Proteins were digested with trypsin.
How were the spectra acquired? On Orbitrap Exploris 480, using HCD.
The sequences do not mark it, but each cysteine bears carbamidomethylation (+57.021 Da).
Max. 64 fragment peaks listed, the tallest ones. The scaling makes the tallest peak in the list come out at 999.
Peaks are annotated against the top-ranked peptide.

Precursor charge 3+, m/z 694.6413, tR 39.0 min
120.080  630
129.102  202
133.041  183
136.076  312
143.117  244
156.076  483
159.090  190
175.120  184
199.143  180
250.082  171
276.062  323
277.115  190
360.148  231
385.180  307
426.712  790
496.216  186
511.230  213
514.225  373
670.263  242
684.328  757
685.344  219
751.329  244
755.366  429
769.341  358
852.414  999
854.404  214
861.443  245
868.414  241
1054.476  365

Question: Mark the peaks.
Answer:
156.08  y1
385.18  y4
514.23  y5
684.33  y7
755.37  y8
852.41  y9
426.71  y9^2+
1054.48  y11
670.26  b5
769.34  b6
868.41  b7
496.22  y5-H2O
751.33  b6-H2O
199.14  int VV
276.06  int CD
277.12  int FE
120.08  Imm-F
133.04  Imm-C(cam)
136.08  Imm-Y

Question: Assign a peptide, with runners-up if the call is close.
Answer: ETFEYVVCDSPAGIETGAH
Reliability: high